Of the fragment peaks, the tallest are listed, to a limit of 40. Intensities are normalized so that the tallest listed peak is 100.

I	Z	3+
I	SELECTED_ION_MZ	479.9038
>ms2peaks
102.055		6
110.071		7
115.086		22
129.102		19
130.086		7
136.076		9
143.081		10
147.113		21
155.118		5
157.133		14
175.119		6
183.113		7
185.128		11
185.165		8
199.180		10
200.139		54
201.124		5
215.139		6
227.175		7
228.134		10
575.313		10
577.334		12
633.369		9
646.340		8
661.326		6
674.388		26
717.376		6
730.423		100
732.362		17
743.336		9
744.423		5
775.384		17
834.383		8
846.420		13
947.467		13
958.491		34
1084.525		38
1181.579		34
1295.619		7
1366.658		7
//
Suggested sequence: AANPHLDQSDLEK
Reliability: 0.99
Mods: none; Chemical formula: C60H96N18O23; Calculated mass: 1436.6896 Da; Matched intensity: 32%; Backbone bonds with an ion: 7 of 12; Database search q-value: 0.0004; Neutral mass: 1436.690 Da; Order not fixed by the main ion series: D7-E12
Peaks accounted for: y9+ (1084.525), y10+ (1181.579), a2+ (115.086), y1+ (147.113), y1-H2O+ (129.102), y8+ (947.467), b2+ (143.081), y7+ (834.383), Imm-H (110.071), y1-NH3+ (130.086), y12+ (1366.658), y11+ (1295.619), Imm-E (102.055)

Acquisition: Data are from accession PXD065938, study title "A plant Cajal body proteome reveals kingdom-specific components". Organism(s): Nicotiana benthamiana. Peptides were produced with trypsin as the protease. Processing: isotope clusters collapsed and converted to charge 1; other peaks left as measured.